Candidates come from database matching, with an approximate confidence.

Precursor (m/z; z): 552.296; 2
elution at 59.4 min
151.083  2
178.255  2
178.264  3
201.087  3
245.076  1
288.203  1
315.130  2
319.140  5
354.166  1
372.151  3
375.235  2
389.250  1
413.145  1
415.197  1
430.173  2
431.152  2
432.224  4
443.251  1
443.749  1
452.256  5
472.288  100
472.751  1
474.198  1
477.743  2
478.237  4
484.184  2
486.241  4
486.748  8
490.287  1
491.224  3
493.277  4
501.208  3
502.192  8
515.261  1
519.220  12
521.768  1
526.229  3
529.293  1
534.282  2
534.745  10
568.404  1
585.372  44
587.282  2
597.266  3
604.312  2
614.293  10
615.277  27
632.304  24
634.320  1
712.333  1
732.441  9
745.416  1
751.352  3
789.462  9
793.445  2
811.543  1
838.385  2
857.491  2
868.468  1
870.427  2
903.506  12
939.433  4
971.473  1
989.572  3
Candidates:
* AENGFLPSRL	99%
Chemical formula: C49H78N14O15
Calculated mass: 1102.5771 Da
Explained intensity: 80%
Bonds covered: 8 of 9
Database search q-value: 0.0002
Observed mass: 1102.577 Da
Fragment assignments: y4 (472.288) | y5 (585.372) | b6-NH3 (615.277) | b6 (632.304) | b5 (519.220) | y8 (903.506) | b6-H2O (614.293) | y7 (789.462) | y6 (732.441) | b9²⁺ (486.748) | b5-NH3 (502.192) | internal-NGF (319.140) | y8²⁺ (452.256) | internal-NGFL (432.224) | b9-NH3²⁺ (478.237) | a5 (491.224) | b5-H2O (501.208) | b2 (201.087) | b4 (372.151) | b9-H2O²⁺ (477.743) | y3 (375.235) | a6 (604.312) | b3 (315.130) | y2 (288.203) | y8-H2O²⁺ isotope (443.749) | b7-NH3 (712.333) | y8-H2O²⁺ (443.251)

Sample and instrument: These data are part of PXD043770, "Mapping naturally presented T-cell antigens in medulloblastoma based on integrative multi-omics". The analysed material came from Homo sapiens. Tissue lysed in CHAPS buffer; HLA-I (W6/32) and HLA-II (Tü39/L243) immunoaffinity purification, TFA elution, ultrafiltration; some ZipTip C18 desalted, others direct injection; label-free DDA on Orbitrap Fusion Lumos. The sample: material: brain tumor tissue; clinical group: medulloblastoma; extract: HLA class I immunoprecipitation (W6/32). Sample preparation did not include digestion with a protease. Instrument: Orbitrap Fusion Lumos; fragmentation: CID.